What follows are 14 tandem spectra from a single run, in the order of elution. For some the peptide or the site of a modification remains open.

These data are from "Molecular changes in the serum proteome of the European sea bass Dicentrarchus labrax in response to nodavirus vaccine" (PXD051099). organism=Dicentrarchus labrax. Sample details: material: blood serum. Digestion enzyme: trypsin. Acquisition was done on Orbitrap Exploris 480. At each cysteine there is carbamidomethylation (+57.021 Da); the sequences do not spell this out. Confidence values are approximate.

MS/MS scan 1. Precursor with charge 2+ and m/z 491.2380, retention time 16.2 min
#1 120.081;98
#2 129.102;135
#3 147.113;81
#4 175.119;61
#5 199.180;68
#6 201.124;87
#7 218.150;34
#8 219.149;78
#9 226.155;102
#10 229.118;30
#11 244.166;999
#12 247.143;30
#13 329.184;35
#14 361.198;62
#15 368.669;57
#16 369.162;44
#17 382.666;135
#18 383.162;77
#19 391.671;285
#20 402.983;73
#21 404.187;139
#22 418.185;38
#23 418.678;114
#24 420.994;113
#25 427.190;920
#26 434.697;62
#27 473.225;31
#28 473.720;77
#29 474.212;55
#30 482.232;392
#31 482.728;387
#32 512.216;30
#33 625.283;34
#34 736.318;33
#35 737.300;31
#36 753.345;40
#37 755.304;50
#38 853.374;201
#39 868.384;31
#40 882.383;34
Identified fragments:
| m/z | ion |
|---|---|
| 147.11 | y1 +K |
| 218.15 | y2 +A |
| 755.30 | y6 |
| 868.38 | y7 +L |
| 434.70 | y7^2+ |
| 129.10 | y1-H2O |
| 201.12 | y2-NH3 |
| 329.18 | y3-NH3 |
| 199.18 | a2 |
| 482.23 | parent-H2O^2+ |
| 482.73 | parent-NH3^2+ |
Call: ILQDQQAK plus a calcium ion in place of two protons (+37.947 Da), site not determined, likely

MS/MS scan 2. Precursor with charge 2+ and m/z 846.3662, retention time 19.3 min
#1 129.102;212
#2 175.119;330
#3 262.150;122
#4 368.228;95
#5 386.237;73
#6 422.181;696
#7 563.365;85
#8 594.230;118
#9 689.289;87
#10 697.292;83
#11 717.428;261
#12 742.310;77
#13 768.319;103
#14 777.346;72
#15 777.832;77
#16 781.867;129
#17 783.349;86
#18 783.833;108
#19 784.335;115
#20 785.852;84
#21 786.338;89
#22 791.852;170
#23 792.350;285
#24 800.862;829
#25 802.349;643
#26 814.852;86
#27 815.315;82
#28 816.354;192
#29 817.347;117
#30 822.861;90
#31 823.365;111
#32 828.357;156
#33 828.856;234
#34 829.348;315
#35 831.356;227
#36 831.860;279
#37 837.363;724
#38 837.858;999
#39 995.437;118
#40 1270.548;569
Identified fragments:
| m/z | ion |
|---|---|
| 175.12 | y1 +R |
| 262.15 | y2 +S |
| 422.18 | y3 +C |
| 594.23 | y5 +GD |
| 995.44 | y8 +LCK |
| 386.24 | b4 |
| 697.29 | b6 +CE[Cation:Na] |
| 1270.55 | b11 |
| 368.23 | b4-H2O |
| 837.36 | parent-H2O^2+ |
| 837.86 | parent-NH3^2+ |
Call: GSKLCELCKGDCSR plus a sodium ion in place of a proton (+21.982 Da), site not determined, possible

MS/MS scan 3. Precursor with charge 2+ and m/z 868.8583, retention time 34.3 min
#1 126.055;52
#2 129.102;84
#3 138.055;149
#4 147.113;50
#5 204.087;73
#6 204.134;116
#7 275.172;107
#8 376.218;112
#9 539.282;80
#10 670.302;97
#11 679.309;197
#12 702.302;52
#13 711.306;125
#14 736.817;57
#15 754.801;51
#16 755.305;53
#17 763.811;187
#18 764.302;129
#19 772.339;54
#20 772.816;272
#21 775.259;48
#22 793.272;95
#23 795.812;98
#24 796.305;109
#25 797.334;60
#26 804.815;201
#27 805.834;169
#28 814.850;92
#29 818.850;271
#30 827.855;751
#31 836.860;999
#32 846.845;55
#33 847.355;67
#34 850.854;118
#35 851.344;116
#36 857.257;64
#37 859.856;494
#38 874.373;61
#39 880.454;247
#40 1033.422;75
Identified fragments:
| m/z | ion |
|---|---|
| 147.11 | y1 +K |
| 204.13 | y2 +G |
| 275.17 | y3 +A |
| 376.22 | y4 +T |
| 539.28 | y5 +Y |
| 880.45 | y9 |
| 1033.42 | y10 +D[Cation:Ca] |
| 711.31 | y14^2+ |
| 857.26 | b8 |
| 129.10 | y1-H2O |
| 679.31 | y14-CH4SO^2+ |
| 702.30 | y14-H2O^2+ |
| 793.27 | b8-CH4SO |
| 836.86 | parent-CH4SO^2+ |
| 859.86 | parent-H2O^2+ |
Call: EADAM[Oxidation]AVDGGQVYTAGK, carrying a calcium ion in place of two protons (+37.947 Da) at an undetermined site, probable

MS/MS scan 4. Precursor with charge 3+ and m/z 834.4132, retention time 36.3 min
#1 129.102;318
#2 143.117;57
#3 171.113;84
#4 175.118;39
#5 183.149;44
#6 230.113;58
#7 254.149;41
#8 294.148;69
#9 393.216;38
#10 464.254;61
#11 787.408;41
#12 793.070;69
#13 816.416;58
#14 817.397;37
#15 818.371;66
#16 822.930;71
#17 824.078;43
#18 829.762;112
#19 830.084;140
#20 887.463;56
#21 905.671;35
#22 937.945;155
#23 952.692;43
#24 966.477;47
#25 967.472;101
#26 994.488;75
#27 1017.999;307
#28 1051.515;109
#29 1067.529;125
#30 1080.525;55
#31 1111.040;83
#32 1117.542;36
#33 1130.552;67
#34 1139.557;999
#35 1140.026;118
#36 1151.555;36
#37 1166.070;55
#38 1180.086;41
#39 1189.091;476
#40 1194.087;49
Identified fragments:
| m/z | ion |
|---|---|
| 816.42 | y13^2+ |
| 937.95 | y15^2+ +NE |
| 994.49 | y16^2+ +I |
| 1051.52 | y17^2+ +N |
| 1166.07 | y19^2+ +TQ |
| 171.11 | b2 +VA |
| 129.10 | y1-H2O |
| 254.15 | b3-H2O |
| 966.48 | b9-NH3 |
| 143.12 | a2 |
Call: VATQNINELEQQTQTQQREN[Deamidated]K, unlikely; else VATQNINELEQQTQTQ[Deamidated]QRENK, unlikely; else VATQNINELEQQTQTQQ[Deamidated]RENK, unlikely; else VATQNINELEQ[Deamidated]QTQTQQRENK, unlikely

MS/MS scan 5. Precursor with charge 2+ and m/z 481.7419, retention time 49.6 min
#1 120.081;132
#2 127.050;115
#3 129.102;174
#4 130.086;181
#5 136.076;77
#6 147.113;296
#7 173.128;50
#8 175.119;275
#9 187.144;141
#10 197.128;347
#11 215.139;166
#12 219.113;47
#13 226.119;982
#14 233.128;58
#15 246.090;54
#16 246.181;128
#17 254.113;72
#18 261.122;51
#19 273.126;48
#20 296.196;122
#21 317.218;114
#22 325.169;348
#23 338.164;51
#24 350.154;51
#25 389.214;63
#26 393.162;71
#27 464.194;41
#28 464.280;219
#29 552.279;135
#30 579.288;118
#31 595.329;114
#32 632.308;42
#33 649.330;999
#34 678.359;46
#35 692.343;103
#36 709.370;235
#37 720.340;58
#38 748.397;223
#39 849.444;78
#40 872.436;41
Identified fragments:
| m/z | ion |
|---|---|
| 147.11 | y1 +K |
| 246.18 | y2 +V |
| 317.22 | y3 +A |
| 595.33 | y5 +MF |
| 709.37 | y6 +N |
| 254.11 | b3 +N[Ammonia-loss]GV |
| 129.10 | y1-H2O |
| 130.09 | y1-NH3 |
| 692.34 | y6-NH3 |
| 127.05 | a2 |
| 226.12 | a3 |
| 219.11 | int(FA) |
| 246.09 | int(NM) |
| 350.15 | int(MFA) |
| 393.16 | int(NMF) |
| 464.19 | int(NMFA) |
| 120.08 | imm. F |
Call: N[Ammonia-loss]GVNMFAVK, likely

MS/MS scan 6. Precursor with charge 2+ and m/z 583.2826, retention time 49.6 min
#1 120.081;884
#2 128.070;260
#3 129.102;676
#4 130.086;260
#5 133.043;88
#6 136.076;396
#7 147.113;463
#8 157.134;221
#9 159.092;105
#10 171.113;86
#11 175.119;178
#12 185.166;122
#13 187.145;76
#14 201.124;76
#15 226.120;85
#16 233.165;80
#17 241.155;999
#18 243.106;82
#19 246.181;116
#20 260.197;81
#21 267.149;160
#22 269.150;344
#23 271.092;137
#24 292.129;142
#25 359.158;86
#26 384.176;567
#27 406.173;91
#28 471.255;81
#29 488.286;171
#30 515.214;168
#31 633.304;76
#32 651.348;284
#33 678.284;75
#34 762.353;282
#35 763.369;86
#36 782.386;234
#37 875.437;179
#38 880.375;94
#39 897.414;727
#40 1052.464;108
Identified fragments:
| m/z | ion |
|---|---|
| 147.11 | y1 +K |
| 246.18 | y2 +V |
| 488.29 | y4 +NQ |
| 651.35 | y5 +Y |
| 782.39 | y6 +M |
| 897.41 | y7 +D |
| 269.15 | b2 +[Delta:H(2)C(2)]-LE |
| 384.18 | b3 +D |
| 515.21 | b4 +M |
| 678.28 | b5 +Y |
| 129.10 | y1-H2O |
| 130.09 | y1-NH3 |
| 471.26 | y4-NH3 |
| 241.16 | a2 |
| 406.17 | int(YNQ) |
| 136.08 | imm. Y |
Call: [Delta:H(2)C(2)]-LEDMYNQVK, probable
Mods: an acetaldehyde adduct on the N-terminus; Calculated mass: 1164.5485 Da; Share of listed intensity explained: 60%; Protein match: Apolipoprotein A-I (LOC127362115, A0A8P4GDQ8)

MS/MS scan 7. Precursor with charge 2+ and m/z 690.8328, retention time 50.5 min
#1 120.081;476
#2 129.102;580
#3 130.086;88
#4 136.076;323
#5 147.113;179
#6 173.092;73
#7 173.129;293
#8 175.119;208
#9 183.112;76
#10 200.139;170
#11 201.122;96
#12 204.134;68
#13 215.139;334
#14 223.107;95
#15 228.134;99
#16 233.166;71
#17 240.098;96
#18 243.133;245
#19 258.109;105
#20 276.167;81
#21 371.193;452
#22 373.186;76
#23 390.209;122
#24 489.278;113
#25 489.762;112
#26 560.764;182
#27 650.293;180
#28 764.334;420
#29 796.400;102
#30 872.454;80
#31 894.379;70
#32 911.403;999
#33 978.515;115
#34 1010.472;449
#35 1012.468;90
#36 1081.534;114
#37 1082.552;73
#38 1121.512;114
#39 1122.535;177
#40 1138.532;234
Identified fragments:
| m/z | ion |
|---|---|
| 175.12 | y1 +R |
| 276.17 | y2 +T |
| 390.21 | y3 +N |
| 489.28 | y4 +V |
| 764.33 | y6 +N[Deamidated]C |
| 911.40 | y7 +F |
| 1010.47 | y8 +V |
| 1138.53 | y9 +Q |
| 243.13 | b2 +LE |
| 371.19 | b3 +Q |
| 373.19 | y3-NH3 |
| 894.38 | y7-NH3 |
| 1121.51 | y9-NH3 |
| 560.76 | y9-H2O^2+ |
| 215.14 | a2 |
| 200.14 | int(QV-CO) |
| 228.13 | int(QV) |
| 240.10 | int(EQ-H2O) |
| 258.11 | int(EQ) |
| 120.08 | imm. F |
Call: LEQVFN[Deamidated]CVNTR, likely; else LEQVFNCVN[Deamidated]TR, unlikely

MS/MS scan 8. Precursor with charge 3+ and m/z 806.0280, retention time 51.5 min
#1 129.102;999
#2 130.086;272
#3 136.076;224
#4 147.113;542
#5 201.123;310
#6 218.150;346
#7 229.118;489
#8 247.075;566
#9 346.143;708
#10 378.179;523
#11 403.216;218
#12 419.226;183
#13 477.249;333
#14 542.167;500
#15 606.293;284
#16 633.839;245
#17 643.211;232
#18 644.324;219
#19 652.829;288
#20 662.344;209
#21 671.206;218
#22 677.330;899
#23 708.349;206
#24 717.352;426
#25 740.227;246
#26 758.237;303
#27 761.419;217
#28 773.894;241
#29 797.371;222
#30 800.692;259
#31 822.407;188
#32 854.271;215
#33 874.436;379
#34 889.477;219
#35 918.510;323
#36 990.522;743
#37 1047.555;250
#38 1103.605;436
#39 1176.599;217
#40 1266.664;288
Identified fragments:
| m/z | ion |
|---|---|
| 147.11 | y1 +K |
| 218.15 | y2 +A |
| 378.18 | y3 +C |
| 477.25 | y4 +V |
| 606.29 | y5 +E |
| 677.33 | y6 +A |
| 403.22 | y7^2+ +K |
| 918.51 | y8 +I |
| 1047.56 | y9 +E |
| 1176.60 | y10 +E |
| 652.83 | y11^2+ +Q |
| 717.35 | y12^2+ +E |
| 773.89 | y13^2+ +I |
| 874.44 | y15^2+ +SN |
| 229.12 | b2 +ID |
| 129.10 | y1-H2O |
| 130.09 | y1-NH3 |
| 644.32 | y11-NH3^2+ |
| 708.35 | y12-H2O^2+ |
| 822.41 | y14-NH3^2+ |
| 201.12 | a2 |
Call: IDSSDESNIEQEEIKAEVCAK + a sodium ion in place of a proton (+21.982 Da) (site open), probable

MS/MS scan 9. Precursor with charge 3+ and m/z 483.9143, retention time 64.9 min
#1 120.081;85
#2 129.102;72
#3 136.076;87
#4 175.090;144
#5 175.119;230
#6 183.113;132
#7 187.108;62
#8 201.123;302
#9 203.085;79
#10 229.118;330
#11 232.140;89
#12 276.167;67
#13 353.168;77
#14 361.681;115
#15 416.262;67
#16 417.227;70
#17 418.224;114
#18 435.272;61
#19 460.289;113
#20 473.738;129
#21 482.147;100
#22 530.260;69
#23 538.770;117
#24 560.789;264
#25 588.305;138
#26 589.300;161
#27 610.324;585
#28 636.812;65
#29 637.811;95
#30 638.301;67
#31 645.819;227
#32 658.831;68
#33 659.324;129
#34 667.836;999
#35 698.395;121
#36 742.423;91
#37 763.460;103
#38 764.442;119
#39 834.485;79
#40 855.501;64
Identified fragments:
| m/z | ion |
|---|---|
| 175.12 | y1 +R |
| 276.17 | y2 +T |
| 460.29 | y4 +AL |
| 742.42 | y7 +GPQ |
| 855.50 | y8 +I |
| 229.12 | b2 +ID |
| 201.12 | a2 |
Call: IDVNEIGPQALTR, carrying an aluminium ion in place of three protons (+23.958 Da) at an undetermined site, probable

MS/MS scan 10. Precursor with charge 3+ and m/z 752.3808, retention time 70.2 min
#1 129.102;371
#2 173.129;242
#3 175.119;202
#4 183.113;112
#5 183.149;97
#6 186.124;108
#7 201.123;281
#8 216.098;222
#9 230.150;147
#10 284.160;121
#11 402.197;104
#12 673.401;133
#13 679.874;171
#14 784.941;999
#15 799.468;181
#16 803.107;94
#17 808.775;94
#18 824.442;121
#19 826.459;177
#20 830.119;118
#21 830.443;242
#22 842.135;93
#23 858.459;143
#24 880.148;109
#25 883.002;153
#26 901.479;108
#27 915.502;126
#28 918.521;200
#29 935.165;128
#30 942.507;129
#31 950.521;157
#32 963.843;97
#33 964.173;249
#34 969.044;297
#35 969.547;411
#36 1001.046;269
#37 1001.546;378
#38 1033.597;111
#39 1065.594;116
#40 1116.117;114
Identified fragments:
| m/z | ion |
|---|---|
| 175.12 | y1 +R |
| 799.47 | y7 |
| 201.12 | b2 +IS |
| 183.11 | b2-H2O |
| 284.16 | b3-H2O |
| 173.13 | a2 |
Call: ISTNVEETKTALMPIVESVR with a calcium ion in place of two protons (+37.947 Da) (unlocalised), possible

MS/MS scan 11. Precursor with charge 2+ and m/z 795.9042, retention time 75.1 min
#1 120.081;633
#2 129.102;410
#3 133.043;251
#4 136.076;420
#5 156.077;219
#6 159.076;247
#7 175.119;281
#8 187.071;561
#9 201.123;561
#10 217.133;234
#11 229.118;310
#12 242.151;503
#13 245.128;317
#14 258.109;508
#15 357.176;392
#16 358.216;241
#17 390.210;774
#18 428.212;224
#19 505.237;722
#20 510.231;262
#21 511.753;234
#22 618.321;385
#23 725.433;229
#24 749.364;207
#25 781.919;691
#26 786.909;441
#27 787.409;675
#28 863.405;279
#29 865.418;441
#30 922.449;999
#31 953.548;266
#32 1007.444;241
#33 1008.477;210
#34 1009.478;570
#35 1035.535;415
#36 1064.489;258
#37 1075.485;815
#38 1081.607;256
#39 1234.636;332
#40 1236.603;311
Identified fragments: no assignments
Call: no reliable match

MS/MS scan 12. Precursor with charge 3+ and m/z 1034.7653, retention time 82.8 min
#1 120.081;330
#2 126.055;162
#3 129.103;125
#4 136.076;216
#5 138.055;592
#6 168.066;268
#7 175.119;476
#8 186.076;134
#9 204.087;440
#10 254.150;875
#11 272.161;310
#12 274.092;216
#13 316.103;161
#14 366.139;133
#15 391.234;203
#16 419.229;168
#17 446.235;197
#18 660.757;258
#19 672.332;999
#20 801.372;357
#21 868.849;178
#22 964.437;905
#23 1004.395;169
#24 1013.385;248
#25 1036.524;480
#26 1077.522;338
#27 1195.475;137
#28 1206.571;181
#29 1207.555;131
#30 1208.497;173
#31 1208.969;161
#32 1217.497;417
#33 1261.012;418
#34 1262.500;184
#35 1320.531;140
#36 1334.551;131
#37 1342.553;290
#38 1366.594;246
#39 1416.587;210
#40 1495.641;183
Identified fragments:
| m/z | ion |
|---|---|
| 175.12 | y1 +R |
| 446.24 | y4 +AAE |
| 672.33 | y6 +PE |
| 801.37 | y7 +E |
| 964.44 | y8 +Y |
| 1077.52 | y9 +I |
| 1206.57 | y10 +E |
| 1366.59 | y11 +C |
| 1495.64 | y12 +E |
| 1217.50 | y21^2+ |
| 1261.01 | y22^2+ +S |
| 272.16 | b3 +ASL |
| 419.23 | b4 +F |
| 1208.97 | y21-NH3^2+ |
| 254.15 | b3-H2O |
| 391.23 | a4 |
| 120.08 | imm. F |
| 136.08 | imm. Y |
Call: ASLFYSPTNDADTSVECEIYEPEAAER with a calcium ion in place of two protons (+37.947 Da) (unlocalised), probable
Protein match: Cystatin fetuin-B-type domain-containing protein (A0A8P4G3X5)

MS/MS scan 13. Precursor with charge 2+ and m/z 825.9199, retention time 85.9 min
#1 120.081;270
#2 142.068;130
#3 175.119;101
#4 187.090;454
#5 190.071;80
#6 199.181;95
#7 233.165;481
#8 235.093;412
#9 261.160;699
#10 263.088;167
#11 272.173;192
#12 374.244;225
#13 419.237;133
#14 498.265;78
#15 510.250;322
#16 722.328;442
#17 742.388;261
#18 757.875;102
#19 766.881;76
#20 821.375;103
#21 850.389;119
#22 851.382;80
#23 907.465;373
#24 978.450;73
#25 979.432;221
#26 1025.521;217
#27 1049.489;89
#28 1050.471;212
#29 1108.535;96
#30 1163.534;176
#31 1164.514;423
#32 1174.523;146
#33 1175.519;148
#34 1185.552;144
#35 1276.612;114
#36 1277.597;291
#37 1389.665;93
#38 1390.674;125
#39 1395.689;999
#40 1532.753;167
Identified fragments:
| m/z | ion |
|---|---|
| 175.12 | y1 +R |
| 510.25 | y4 +GMF |
| 722.33 | y6 +PD |
| 850.39 | y7 +Q |
| 979.43 | y8 +Q[Deamidated] |
| 1050.47 | y9 +A |
| 1164.51 | y10 +N |
| 1277.60 | y11 +L |
| 1390.67 | y12 +I |
| 261.16 | b2 +FL |
| 374.24 | b3 +I |
| 233.17 | a2 |
| 120.08 | imm. F |
Call: FLILNAQ[Deamidated]QPDGMFR, possible; else FLILNAQQ[Deamidated]PDGMFR, unlikely; else FLILN[Deamidated]AQQPDGMFR, unlikely
Protein match: Complement C3 (LOC127354389, A0A8C4HN87)

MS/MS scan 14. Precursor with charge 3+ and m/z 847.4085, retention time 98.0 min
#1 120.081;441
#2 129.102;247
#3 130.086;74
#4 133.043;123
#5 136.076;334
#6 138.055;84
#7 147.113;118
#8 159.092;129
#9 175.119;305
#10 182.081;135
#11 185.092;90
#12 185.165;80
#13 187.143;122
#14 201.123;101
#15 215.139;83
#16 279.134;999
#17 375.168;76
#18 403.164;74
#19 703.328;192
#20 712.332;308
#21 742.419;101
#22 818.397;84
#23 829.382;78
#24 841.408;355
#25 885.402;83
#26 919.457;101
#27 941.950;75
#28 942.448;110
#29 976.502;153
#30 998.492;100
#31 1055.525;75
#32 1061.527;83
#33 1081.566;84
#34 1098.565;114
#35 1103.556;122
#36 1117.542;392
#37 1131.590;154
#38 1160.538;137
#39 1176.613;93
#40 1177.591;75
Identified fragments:
| m/z | ion |
|---|---|
| 175.12 | y1 +R |
| 818.40 | y7 |
| 919.46 | y8 +T |
| 1117.54 | y10 +PT |
| 885.40 | y16^2+ |
| 941.95 | y17^2+ +I |
| 998.49 | y18^2+ +L |
| 1098.57 | y20^2+ +SI |
| 1177.59 | y22^2+ +SA |
| 841.41 | parent-H2O^3+ |
| 942.45 | y17^2+ 13C |
Call: EGSASILILLTDGDPTTGETNLER with a potassium ion in place of a proton (+37.956 Da) (unlocalised), possible